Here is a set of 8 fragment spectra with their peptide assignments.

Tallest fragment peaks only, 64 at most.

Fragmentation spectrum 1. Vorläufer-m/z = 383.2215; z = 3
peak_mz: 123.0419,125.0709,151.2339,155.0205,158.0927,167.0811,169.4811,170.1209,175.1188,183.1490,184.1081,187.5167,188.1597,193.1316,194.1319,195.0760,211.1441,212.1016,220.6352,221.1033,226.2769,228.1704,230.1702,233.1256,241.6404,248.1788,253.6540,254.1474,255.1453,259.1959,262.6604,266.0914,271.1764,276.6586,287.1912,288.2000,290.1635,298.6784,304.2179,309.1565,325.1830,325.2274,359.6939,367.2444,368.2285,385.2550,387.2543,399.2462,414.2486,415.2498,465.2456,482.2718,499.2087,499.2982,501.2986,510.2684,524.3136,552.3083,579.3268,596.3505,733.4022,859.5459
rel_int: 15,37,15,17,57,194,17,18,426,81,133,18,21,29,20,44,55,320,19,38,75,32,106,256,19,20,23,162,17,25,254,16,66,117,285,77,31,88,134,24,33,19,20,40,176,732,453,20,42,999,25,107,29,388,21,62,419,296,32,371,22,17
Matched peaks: y1 +R 175.1188, y2 +L 288.2000, y3 +P 385.2550, y3++ 193.1316, y4 +N 499.2982, y5 +P 596.3505, y5++ 298.6784, y6 +H 733.4022, b1 +[+229.1629]-G 287.1912, b2 +Q 415.2498, b3 +H 552.3083, b3++ 276.6586, b4++ +P 325.1830, y1-NH3 158.0927, y2-NH3 271.1764, y3-H2O 367.2444, y3-NH3 368.2285, y4-NH3 482.2718, y4-NH3++ 241.6404, y5-NH3 579.3268, y5-NH3++ 290.1635, a1 259.1959, a2 387.2543, a3 524.3136, int PL-CO 183.1490, int PN-CO 184.1081, int PL 211.1441, int PN 212.1016, int PNP 309.1565, intact tag 230.1702
Call: [+229.1629]-GQHPNPLR
Assignment confidence: 99%
PTMs: a TMT 6/10/11-plex tag on the N-terminus
Protein: Platelet-activating factor acetylhydrolase IB subunit alpha1 (PAFAH1B3, Q15102)

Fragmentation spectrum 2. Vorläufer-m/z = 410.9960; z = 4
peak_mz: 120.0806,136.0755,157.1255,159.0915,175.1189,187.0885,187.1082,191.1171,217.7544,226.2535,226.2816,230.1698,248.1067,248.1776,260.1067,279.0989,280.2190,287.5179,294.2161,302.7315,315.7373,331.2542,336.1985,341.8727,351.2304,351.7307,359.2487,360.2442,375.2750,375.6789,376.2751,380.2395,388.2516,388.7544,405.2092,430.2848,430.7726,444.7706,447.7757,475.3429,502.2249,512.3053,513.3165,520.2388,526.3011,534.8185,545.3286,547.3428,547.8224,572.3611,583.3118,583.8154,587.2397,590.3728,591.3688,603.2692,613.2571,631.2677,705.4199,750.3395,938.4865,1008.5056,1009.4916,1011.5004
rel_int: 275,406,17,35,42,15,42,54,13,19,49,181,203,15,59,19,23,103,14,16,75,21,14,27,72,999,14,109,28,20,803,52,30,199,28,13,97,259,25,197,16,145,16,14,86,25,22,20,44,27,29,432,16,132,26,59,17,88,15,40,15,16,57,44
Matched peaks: y1 +K[+229.1629] 376.2751, y2 +V 475.3429, y3 +D 590.3728, b1++ +[+229.1629]-K[+229.1629] 294.2161, b2++ +D 351.7307, b3++ +W 444.7706, b4++ +Y 526.3011, b5++ +D 583.8154, y1-NH3 359.2487, y3-H2O 572.3611, int YD 279.0989, imm(Y) 136.0755, imm(W) 159.0915, intact tag 230.1698
Call: [+229.1629]-K[+229.1629]DWYDVK[+229.1629]
Assignment confidence: 99%
PTMs: a TMT 6/10/11-plex tag on the N-terminus, a TMT 6/10/11-plex tag on K1 and a TMT 6/10/11-plex tag on K7
Protein: Small ribosomal subunit protein eS1 (RPS3A, P61247)

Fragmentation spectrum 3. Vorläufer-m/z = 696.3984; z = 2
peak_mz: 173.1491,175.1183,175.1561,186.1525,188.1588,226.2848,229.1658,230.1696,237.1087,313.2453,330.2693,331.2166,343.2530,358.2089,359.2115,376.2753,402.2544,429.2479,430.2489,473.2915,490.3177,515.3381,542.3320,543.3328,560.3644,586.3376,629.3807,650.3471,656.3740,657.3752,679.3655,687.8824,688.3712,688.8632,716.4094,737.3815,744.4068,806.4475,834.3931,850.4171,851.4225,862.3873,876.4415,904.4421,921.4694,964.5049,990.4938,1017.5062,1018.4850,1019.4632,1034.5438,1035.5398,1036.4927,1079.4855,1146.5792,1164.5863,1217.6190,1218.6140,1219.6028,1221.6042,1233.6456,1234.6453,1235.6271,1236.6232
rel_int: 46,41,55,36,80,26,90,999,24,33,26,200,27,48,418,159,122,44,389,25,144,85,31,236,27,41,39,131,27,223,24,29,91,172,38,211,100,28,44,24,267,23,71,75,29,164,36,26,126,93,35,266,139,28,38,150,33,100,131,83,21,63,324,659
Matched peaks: y1 +K[+229.1629] 376.2753, y5 806.4475, y6 +D 921.4694, b1 +[+229.1629]-L 343.2530, b3 +QD 586.3376, y4-NH3 688.3712, y6-NH3 904.4421, precursor-NH3++ 687.8824, intact tag 230.1696
Call: [+229.1629]-LQDTNSQK[+229.1629]
Assignment confidence: 90%
PTMs: a TMT 6/10/11-plex tag on the N-terminus and a TMT 6/10/11-plex tag on K8
Protein: A-kinase anchor protein 9 (AKAP9, Q99996)

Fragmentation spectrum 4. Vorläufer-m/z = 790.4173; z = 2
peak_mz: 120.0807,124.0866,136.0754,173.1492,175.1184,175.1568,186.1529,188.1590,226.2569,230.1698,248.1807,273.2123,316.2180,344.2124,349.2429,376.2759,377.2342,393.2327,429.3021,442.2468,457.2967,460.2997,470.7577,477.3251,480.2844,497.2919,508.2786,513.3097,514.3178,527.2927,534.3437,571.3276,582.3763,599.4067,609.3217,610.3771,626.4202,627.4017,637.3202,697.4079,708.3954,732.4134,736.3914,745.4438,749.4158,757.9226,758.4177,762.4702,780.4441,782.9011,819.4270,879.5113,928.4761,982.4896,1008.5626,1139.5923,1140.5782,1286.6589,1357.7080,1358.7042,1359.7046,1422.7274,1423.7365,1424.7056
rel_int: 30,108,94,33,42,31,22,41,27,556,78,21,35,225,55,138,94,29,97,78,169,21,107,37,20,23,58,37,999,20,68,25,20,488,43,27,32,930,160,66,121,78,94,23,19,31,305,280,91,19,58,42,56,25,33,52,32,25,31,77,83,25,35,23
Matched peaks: y1 +K[+229.1629] 376.2759, y2 +T 477.3251, y3 +G 534.3437, y4 +Y 697.4079, b1 +[+229.1629]-F 377.2342, b2 +M 508.2786, b3 +E 637.3202, b4 +V 736.3914, y2-NH3 460.2997, y5-CH4SO 780.4441, y6-CH4SO 879.5113, y7-CH4SO 1008.5626, y8-CH4SO 1139.5923, b5-CH4SO 819.4270, b6-CH4SO 982.4896, a1 349.2429, a2 480.2844, a3 609.3217, a4 708.3954, precursor-CH4SO++ 758.4177, imm(F) 120.0807, imm(Y) 136.0754, intact tag 230.1698
Call: [+229.1629]-FMEVM[+15.9949]YGTK[+229.1629]
Assignment confidence: 90%
PTMs: a TMT 6/10/11-plex tag on the N-terminus, oxidation on M5 and a TMT 6/10/11-plex tag on K9
Protein: Endothelin-converting enzyme 1 (ECE1, P42892)

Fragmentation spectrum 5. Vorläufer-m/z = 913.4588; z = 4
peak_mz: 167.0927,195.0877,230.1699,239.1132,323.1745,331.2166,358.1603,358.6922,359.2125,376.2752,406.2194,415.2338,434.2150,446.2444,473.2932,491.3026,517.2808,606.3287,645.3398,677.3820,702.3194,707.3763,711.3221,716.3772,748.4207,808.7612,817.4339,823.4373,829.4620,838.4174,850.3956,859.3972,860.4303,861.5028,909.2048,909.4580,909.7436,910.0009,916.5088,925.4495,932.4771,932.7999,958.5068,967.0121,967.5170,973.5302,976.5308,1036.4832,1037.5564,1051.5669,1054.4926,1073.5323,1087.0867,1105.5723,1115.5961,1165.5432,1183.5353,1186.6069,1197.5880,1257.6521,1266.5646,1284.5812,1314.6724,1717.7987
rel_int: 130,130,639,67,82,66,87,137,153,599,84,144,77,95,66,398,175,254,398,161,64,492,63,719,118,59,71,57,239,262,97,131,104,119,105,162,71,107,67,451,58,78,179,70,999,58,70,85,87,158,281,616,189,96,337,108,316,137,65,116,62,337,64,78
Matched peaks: y1 +K[+229.1629] 376.2752, y2 +D 491.3026, y3 +D 606.3287, y4 +T 707.3763, y5 +M 838.4174, y6 +S 925.4495, y7 +E 1054.4926, y8 +E 1183.5353, y9 +T 1284.5812, y10++ +H 711.3221, y14 1717.7987, y14++ 859.3972, y18++ 1197.5880, b1 +[+229.1629]-E 359.2125, b2 +S 446.2444, b3 +A 517.2808, b4 +Q 645.3398, b5 +A 716.3772, b6 +I 829.4620, b7 +E 958.5068, b8 +D 1073.5323, b9 +L 1186.6069, b10 +A 1257.6521, b11 +G 1314.6724, b13++ +FK[+229.1629] 910.0009, b14++ +D 967.5170, b16++ +PA 1051.5669, b17++ +A 1087.0867, b18++ +G 1115.5961, b20+++ +HT 823.4373, b22+++ +EE 909.4580, y2-H2O 473.2932, y7-H2O 1036.4832, y9-H2O 1266.5646, y10-H2O++ 702.3194, y14-H2O++ 850.3956, a1 331.2166, precursor-NH3++++ 909.2048, int GH-CO 167.0927, int GH 195.0877, int HT 239.1132, int IED 358.1603, int PAAGH 434.2150, int GFK[+229.1629]D 677.3820, intact tag 230.1699
Call: [+229.1629]-ESAQAIEDLAGFK[+229.1629]DPAAGHTEESMTDDK[+229.1629]
Assignment confidence: 99%
PTMs: a TMT 6/10/11-plex tag on the N-terminus, a TMT 6/10/11-plex tag on K13 and a TMT 6/10/11-plex tag on K28
Protein: Proliferation marker protein Ki-67 (MKI67, P46013)

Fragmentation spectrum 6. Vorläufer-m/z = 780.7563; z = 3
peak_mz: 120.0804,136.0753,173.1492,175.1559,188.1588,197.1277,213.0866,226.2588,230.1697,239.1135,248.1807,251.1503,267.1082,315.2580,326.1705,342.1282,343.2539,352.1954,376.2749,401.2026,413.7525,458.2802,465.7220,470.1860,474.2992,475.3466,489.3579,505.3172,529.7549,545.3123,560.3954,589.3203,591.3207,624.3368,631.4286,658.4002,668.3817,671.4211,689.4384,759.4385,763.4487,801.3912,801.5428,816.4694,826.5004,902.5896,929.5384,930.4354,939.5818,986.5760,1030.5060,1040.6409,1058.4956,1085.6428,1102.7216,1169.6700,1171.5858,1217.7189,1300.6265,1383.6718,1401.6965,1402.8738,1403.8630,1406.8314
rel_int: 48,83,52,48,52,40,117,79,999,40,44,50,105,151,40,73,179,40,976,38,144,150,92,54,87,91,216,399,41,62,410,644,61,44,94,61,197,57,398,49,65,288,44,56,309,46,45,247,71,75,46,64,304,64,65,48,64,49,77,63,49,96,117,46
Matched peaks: y1 +K[+229.1629] 376.2749, y2 +L 489.3579, y3 +A 560.3954, y4 +E 689.4384, y5 +H 826.5004, y5++ 413.7525, y6 +L 939.5818, y8 +ET 1169.6700, b1 +[+229.1629]-I 343.2539, b3 +MD 589.3203, b6 +PDE 930.4354, b7 +Q 1058.4956, b8 +L 1171.5858, b9 +E 1300.6265, y4-H2O 671.4211, b10-H2O 1383.6718, a1 315.2580, a7 1030.5060, int DP 213.0866, int HE-CO 239.1135, int LH 251.1503, int HE 267.1082, int PDE 342.1282, int TLH 352.1954, int PDEQ 470.1860, intact tag 230.1697
Call: [+229.1629]-IMDPDEQLETLHEALK[+229.1629]
Assignment confidence: 99%
PTMs: a TMT 6/10/11-plex tag on the N-terminus and a TMT 6/10/11-plex tag on K16
Protein: N-chimaerin (CHN1, P15882)

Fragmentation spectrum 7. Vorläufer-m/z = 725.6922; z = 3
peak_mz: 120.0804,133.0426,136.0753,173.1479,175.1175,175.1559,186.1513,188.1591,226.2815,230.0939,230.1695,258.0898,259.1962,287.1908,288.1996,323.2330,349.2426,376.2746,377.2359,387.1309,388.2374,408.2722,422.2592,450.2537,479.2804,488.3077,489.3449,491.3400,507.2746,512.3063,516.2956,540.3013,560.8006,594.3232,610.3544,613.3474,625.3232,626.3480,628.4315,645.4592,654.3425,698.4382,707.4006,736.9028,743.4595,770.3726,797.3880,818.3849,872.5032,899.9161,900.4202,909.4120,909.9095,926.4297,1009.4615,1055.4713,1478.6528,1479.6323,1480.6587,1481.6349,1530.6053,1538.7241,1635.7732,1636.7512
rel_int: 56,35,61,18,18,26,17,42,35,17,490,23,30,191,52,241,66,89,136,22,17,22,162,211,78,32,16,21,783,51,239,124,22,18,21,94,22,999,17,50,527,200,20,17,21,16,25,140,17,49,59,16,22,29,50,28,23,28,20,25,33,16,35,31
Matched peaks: y1 +K[+229.1629] 376.2746, y3 +LR 645.4592, y3++ 323.2330, y7++ 560.8006, y8++ +E 625.3232, y10 +C[+57.0215]E 1538.7241, y11 +P 1635.7732, y11++ 818.3849, y12++ +Y 899.9161, b1 +[+229.1629]-F 377.2359, b2 +Y 540.3013, b4 +PC[+57.0215] 797.3880, b5 +E 926.4297, b6 +E 1055.4713, b10 1530.6053, y3-NH3 628.4315, y4-NH3 743.4595, y5-NH3 872.5032, a1 349.2426, a2 512.3063, int PC[+57.0215]E 387.1309, imm(F) 120.0804, imm(C(cam)) 133.0426, imm(Y) 136.0753, intact tag 230.1695, y12++ M+1 900.4202
Call: [+229.1629]-FYPC[+57.0215]EEC[+57.0215]AEDLRK[+229.1629]
Assignment confidence: 99%
PTMs: a TMT 6/10/11-plex tag on the N-terminus, carbamidomethylation on C4, carbamidomethylation on C7 and a TMT 6/10/11-plex tag on K13
Protein: FAD-linked sulfhydryl oxidase ALR (GFER, P55789)

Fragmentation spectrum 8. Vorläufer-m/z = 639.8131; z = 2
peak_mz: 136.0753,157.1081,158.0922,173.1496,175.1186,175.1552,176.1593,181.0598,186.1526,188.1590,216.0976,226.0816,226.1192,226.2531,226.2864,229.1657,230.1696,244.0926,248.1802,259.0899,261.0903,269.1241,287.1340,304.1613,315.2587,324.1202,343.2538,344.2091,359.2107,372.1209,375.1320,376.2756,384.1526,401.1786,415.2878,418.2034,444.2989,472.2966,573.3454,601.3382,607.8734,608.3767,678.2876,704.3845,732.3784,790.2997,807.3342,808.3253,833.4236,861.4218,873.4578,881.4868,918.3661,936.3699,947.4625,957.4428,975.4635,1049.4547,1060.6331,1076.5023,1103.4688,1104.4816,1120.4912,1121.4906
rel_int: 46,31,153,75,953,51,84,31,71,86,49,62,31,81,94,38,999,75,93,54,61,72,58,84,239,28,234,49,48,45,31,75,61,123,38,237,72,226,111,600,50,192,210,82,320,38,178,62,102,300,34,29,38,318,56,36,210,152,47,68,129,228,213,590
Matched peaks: y1 +R 175.1186, y2 +E 304.1613, y3 +N 418.2034, y5 +ME 678.2876, y6 +E 807.3342, y7 +E 936.3699, b1 +[+229.1629]-I 343.2538, b2 +E 472.2966, b3 +E 601.3382, b4 +M 732.3784, b5 +E 861.4218, b6 +N 975.4635, y1-H2O 157.1081, y1-NH3 158.0922, y2-NH3 287.1340, y3-NH3 401.1786, y6-NH3 790.2997, y7-H2O 918.3661, a1 315.2587, a2 444.2989, a3 573.3454, a4 704.3845, a5 833.4236, a6 947.4625, int EN-CO 216.0976, int EN-H2O 226.0816, int EN 244.0926, int EE 259.0899, int EM 261.0903, int MEN 375.1320, intact tag 230.1696
Call: [+229.1629]-IEEMENER
Assignment confidence: 99%
PTMs: a TMT 6/10/11-plex tag on the N-terminus
Protein: Structural maintenance of chromosomes protein 5 (SMC5, Q8IY18)

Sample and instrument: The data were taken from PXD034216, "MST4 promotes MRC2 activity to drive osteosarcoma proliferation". Sample from Homo sapiens. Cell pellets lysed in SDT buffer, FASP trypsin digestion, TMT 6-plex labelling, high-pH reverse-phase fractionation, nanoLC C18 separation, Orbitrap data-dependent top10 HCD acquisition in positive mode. Conditions of this sample: strain: SaOS-2; material: osteosarcoma cells; tmt mix: MST4 overexpression and empty vector control, three replicates each. Enzyme: trypsin. MS2 spectra: HCD, acquired on Orbitrap Fusion.